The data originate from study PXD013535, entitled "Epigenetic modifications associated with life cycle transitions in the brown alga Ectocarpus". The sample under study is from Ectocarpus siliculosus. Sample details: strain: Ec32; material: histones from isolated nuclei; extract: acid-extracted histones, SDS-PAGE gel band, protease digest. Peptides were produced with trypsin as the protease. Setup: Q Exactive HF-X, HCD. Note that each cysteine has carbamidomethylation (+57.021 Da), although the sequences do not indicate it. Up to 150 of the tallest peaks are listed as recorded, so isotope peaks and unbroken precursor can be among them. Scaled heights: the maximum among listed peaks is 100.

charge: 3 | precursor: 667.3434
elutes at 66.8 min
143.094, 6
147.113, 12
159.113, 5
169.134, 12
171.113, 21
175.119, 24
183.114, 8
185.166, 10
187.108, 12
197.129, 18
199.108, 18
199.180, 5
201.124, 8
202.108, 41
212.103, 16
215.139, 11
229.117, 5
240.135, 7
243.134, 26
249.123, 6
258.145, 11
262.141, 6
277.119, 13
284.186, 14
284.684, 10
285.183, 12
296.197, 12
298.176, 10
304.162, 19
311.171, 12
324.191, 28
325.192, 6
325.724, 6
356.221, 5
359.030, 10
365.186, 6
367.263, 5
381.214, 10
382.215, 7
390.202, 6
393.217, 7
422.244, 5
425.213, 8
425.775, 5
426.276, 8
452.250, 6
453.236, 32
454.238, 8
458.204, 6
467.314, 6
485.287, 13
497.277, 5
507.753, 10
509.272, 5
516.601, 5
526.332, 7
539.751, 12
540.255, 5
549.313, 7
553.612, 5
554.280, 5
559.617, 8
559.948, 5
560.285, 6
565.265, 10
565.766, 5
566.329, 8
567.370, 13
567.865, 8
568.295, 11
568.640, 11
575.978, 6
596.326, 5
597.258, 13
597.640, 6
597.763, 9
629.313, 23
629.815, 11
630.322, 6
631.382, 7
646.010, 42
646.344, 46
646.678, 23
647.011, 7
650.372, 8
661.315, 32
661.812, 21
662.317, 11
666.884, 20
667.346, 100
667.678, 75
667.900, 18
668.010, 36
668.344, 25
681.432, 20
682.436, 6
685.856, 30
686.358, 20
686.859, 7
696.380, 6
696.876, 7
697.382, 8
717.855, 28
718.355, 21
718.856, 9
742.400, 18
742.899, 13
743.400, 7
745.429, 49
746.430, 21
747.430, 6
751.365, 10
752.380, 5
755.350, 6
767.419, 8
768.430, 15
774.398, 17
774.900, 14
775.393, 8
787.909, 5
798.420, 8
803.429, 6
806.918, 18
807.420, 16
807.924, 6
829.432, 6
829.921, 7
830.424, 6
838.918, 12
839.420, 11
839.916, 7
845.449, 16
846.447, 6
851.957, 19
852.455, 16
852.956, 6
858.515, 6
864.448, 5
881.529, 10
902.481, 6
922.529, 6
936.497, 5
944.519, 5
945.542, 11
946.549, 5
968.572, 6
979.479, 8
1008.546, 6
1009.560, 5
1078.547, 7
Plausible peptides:
#1 [-17.0265]-QVIELLKDNDM[+15.9949]IREER | firm
Modified residues: cyclisation to pyroglutamate on the N-terminus and oxidation on M11
Elemental formula: C84H142N24O30S
Error: +2.0 ppm
Source protein: ENTH domain-containing protein (Esi_0080_0033, D7G7A0)
Neutral mass: 1999.008 Da
Fragment ions: 175.119 [y1], 183.114 [a2], 296.197 [a3], 304.162 [y2], 324.191 [b3], 325.192 [b3 13C], 356.221 [internal-IEL], 393.217 [y6-CH4SO++], 425.213 [y6++], 453.236 [b4], 454.238 [b4 13C], 507.753 [y8-CH4SO++], 539.751 [y8++], 540.255 [y8++ 13C], 559.617 [y13+++], 559.948 [y13+++ 13C], 560.285 [y13+++ 13C2], 565.265 [y9-CH4SO++], 565.766 [y9-CH4SO++ 13C], 597.258 [y9++], 597.763 [y9++ 13C], 629.313 [y10-CH4SO++], 629.815 [y10-CH4SO++ 13C], 630.322 [y10-CH4SO++ 13C2], 646.010 [precursor-CH4SO+++], 646.344 [precursor-CH4SO+++ 13C], 646.678 [precursor-CH4SO+++ 13C2], 647.011 [precursor-CH4SO+++ 13C3], 661.315 [y10++], 661.812 [y10++ 13C], 662.317 [y10++ 13C2], 667.346 [precursor+++], 667.678 [precursor+++ 13C], 668.010 [precursor+++ 13C2], 668.344 [precursor+++ 13C3], 685.856 [y11-CH4SO++], 686.358 [y11-CH4SO++ 13C], 686.859 [y11-CH4SO++ 13C2], 717.855 [y11++], 718.355 [y11++ 13C], 718.856 [y11++ 13C2], 742.400 [y12-CH4SO++], 742.899 [y12-CH4SO++ 13C], 743.400 [y12-CH4SO++ 13C2], 774.398 [y12++], 774.900 [y12++ 13C], 806.918 [y13-CH4SO++], 807.420 [y13-CH4SO++ 13C], 807.924 [y13-CH4SO++ 13C2], 829.921 [y13-H2O++], 830.424 [y13-H2O++ 13C], 838.918 [y13++], 839.420 [y13++ 13C], 839.916 [y13++ 13C2], 922.529 [b8]